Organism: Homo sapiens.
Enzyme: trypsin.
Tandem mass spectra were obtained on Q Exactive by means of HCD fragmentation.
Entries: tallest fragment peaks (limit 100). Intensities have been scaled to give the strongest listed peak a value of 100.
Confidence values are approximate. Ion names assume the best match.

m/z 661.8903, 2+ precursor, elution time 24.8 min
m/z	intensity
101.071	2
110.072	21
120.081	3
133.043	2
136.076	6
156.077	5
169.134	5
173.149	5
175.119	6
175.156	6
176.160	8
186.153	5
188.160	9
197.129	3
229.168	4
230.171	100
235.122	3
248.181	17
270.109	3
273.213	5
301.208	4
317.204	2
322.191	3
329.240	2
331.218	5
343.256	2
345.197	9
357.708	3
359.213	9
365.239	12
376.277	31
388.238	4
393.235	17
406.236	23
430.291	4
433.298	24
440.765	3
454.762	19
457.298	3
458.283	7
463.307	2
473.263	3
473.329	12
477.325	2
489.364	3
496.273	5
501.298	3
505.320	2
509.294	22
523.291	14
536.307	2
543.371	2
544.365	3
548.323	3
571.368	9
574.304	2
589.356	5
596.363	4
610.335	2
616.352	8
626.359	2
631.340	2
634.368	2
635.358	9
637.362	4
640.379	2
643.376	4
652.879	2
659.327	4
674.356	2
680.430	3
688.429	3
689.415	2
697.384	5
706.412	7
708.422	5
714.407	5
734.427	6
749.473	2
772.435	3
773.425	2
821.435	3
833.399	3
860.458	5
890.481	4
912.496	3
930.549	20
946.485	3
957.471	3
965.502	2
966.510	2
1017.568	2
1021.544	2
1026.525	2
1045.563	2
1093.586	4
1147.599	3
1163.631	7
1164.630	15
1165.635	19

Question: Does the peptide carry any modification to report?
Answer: Yes. Modification entry: a TMT 6/10/11-plex tag on the N-terminus and a TMT 6/10/11-plex tag on K8.

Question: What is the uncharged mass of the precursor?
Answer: From (m/z − 1.00728) × 2 we get 1321.766 Da.

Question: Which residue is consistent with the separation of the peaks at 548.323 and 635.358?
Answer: Observed difference: 87.035. Matching residue: serine (S). Residue mass: 87.032.

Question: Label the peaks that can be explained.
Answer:
mz,ion
136.076,imm. Y
230.171,intact tag
365.239,a1
376.277,y1
393.235,b1
433.298,y2
548.323,y3
589.356,b3
635.358,y4
688.429,b4
734.427,y5
890.481,b6
930.549,y7

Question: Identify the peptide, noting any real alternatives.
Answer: (tmt)-YPVVSDGK(tmt) [very high, 99%]

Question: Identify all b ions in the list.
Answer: b1, b3, b4 and b6.

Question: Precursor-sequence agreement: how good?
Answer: theoretical_mz=661.8896; error=+1.0 ppm.

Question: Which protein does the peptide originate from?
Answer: Procollagen-lysine,2-oxoglutarate 5-dioxygenase 1 (PLOD1, Q02809), residues 142 to 149.